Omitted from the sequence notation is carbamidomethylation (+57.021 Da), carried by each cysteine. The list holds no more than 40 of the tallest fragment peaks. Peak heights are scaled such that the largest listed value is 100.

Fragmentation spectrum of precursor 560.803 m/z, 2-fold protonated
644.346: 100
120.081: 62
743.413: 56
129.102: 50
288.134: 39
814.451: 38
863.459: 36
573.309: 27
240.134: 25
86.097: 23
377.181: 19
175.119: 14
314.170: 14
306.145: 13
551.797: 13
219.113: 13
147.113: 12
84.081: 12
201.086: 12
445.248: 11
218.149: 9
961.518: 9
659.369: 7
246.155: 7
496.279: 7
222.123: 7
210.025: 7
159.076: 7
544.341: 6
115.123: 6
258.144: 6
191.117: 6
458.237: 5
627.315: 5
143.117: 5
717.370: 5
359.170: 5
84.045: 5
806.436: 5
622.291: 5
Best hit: EKGFDVQVAK, probability 99%
Cleavages seen: 7 of 9; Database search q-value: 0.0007; Source protein: Dihydrolipoyl dehydrogenase (RAM_35575, A0A9R0P3G0)
Ion assignments: {"y1": 147.113, "y2": 218.149, "y5": 544.341, "y6": 659.369, "y7": 806.436, "y8": 863.459, "y9++": 496.279, "b2": 258.144, "y1-H2O": 129.102, "b2-H2O": 240.134, "prec-H2O++": 551.797, "imm(E-H2O)": 84.045, "imm(K-NH3)": 84.081, "imm(F)": 120.081}
Likely also present: GTFAVAQQAAR (2+, m/z 560.30): b2 159.076, y1 175.119, y2 246.155, b3 306.145, b4 377.181, y4 445.248, y5 573.309, y6 644.346, y7 743.413, y8 814.451, y9 961.518

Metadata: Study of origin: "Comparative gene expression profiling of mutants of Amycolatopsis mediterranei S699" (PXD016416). The biological source of the sample is Amycolatopsis mediterranei S699. The sample: material: cells. Digestion of the proteins employed trypsin. Measurements were performed with Q Exactive as the instrument.